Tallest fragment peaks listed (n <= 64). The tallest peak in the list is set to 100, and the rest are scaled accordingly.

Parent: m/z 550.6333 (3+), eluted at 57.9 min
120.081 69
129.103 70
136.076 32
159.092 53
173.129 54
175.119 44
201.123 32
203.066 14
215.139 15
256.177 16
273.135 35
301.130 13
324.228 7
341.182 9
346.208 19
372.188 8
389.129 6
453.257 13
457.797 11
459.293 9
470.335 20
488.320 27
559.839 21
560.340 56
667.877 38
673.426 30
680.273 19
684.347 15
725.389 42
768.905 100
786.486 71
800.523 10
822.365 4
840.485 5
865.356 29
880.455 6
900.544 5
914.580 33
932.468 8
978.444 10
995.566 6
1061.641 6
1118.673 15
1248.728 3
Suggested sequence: ISDSEGFKANLSLLR
Confidence: secure, 99%
Mods: none
Theoretical neutral mass: 1648.8784 Da
Intensity explained: 53%
Backbone bonds with an ion: 9 of 14
Source protein: Splicing factor, proline- and glutamine-rich (Sfpq, Q8VIJ6)
Position in protein: 264-278
Species: Mus musculus
Observed mass: 1648.878 Da
What each peak is: 175.119 (y(1) +R), 488.320 (y(4) +SLL), 786.486 (y(7) +ANL), 914.580 (y(8) +K), 457.797 (y(8)^2+), 1061.641 (y(9) +F), 1118.673 (y(10) +G), 559.839 (y(10)^2+), 667.877 (y(12)^2+ +SE), 725.389 (y(13)^2+ +D), 768.905 (y(14)^2+ +S), 201.123 (b(2) +IS), 173.129 (a(2)), 203.066 (internal SD), 389.129 (internal DSEG), 120.081 (F immonium)

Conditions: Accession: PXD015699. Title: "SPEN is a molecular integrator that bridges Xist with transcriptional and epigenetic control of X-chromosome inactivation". Sample source (organism): Mus musculus. Conditions of this sample: material: nuclear extract; extract: GFP-trap immunoprecipitate. Proteins were proteolysed with trypsin. MS instrument: Q Exactive HF-X | fragmentation: HCD.